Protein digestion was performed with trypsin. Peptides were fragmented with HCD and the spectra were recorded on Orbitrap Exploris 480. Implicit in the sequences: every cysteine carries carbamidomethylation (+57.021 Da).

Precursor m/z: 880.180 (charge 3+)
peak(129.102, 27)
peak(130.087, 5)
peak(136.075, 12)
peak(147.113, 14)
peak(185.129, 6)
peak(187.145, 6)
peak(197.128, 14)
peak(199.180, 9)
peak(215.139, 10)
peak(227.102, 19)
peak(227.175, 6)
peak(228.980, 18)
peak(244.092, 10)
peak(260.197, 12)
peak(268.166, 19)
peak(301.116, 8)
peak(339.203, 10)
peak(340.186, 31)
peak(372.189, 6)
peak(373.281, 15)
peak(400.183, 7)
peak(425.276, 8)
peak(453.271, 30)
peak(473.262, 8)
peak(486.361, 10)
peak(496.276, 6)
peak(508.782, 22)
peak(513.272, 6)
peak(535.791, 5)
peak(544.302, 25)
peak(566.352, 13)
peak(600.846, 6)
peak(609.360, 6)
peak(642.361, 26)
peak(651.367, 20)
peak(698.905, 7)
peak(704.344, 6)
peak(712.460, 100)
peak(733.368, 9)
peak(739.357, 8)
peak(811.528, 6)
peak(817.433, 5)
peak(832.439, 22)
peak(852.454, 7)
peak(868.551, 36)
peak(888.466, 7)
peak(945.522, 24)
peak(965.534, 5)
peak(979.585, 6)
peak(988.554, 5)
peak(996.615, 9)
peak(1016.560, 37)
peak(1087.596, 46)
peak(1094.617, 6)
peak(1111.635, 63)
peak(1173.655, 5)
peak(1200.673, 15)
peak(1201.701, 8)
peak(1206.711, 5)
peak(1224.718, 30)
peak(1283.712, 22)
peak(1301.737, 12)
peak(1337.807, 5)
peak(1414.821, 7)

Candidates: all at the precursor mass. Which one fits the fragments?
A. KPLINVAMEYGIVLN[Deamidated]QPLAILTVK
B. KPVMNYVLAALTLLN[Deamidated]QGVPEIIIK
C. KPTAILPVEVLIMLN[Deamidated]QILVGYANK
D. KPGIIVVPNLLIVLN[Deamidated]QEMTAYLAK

Candidate B, KPVMNYVLAALTLLN[Deamidated]QGVPEIIIK. Matching b and y ions: 1 for A, 25 for B, 1 for C and 1 for D.

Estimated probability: 0.95
Annotated peaks: 147.11 -> y1, 260.20 -> y2, 373.28 -> y3, 187.15 -> y3 2+, 486.36 -> y4, 712.46 -> y6, 811.53 -> y7, 868.55 -> y8, 996.62 -> y9, 1111.64 -> y10, 1224.72 -> y11, 1337.81 -> y12, 733.37 -> b6, 832.44 -> b7, 945.52 -> b8, 473.26 -> b8 2+, 1016.56 -> b9, 508.78 -> b9 2+, 1087.60 -> b10, 544.30 -> b10 2+, 1200.67 -> b11, 600.85 -> b11 2+, 1301.74 -> b12, 651.37 -> b12 2+, 1414.82 -> b13, 129.10 -> y1-H2O, 130.09 -> y1-NH3, 979.59 -> y9-NH3, 1094.62 -> y10-NH3, 1206.71 -> y11-H2O, 535.79 -> b10-NH3 2+, 1283.71 -> b12-H2O, 642.36 -> b12-H2O 2+, 698.91 -> b13-H2O 2+, 185.13 -> int. LA, 197.13 -> int. PV, 199.18 -> int. LL-CO, 215.14 -> int. LT, 227.10 -> int. PE, 227.18 -> int. LL, 244.09 -> int. N[Deamidated]Q, 301.12 -> int. N[Deamidated]QG, 340.19 -> int. PEI, 400.18 -> int. N[Deamidated]QGV, 453.27 -> int. PEII, 566.35 -> int. PEIII, 704.34 -> int. PVMNYV, 136.08 -> imm. Y